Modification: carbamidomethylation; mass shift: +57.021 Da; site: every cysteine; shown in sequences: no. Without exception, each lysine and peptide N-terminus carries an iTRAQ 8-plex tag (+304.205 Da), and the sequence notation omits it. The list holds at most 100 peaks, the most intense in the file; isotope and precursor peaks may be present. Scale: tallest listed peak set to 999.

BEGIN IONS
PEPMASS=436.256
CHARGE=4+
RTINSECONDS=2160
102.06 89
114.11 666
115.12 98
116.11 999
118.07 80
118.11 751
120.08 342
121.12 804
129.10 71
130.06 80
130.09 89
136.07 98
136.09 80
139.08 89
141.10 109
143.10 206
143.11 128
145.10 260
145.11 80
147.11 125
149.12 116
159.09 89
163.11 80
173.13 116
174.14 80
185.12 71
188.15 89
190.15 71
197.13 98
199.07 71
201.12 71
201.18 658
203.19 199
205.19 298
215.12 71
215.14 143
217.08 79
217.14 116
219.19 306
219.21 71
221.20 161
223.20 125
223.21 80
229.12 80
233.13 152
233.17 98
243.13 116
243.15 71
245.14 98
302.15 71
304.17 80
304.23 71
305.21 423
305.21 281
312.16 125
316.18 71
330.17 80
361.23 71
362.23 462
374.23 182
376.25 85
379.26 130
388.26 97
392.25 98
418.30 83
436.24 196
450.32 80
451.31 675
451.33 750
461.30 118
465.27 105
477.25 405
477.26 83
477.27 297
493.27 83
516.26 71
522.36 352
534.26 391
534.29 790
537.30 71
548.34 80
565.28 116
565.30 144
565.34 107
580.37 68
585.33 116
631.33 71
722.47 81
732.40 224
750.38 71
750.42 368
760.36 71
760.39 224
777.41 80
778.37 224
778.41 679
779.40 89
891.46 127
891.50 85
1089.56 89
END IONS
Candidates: {"GDGPFLESLAK": 0.99}
Theoretical neutral mass: 1740.9872 Da
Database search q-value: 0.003
Organism: Felis catus
Precursor neutral mass: 1740.995 Da
Order not fixed by the main ion series: S8-L9
Peak assignments:
116.11,tag reporter
121.12,tag reporter
534.29,b(3)+
118.11,tag reporter
451.33,y(1)+
778.41,b(5)+
114.11,tag reporter
362.23,b(1)+
750.42,a(5)+
522.36,y(2)+
760.39,b(5)-H2O+
312.16,LES-H2O internal
115.12,tag reporter
102.06,imm. E
1089.56,b(8)-H2O+
891.50,b(6)+
477.26,b(2)+
722.47,y(4)+
330.17,LES internal
302.15,GPF internal
516.26,b(3)-H2O+
631.33,b(4)+

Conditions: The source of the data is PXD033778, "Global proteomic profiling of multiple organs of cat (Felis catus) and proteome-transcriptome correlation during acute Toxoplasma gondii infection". This one is from Felis catus. Conditions of this sample: time: 7 days post-infection. The proteins underwent trypsin digestion. The data come from TripleTOF 5600.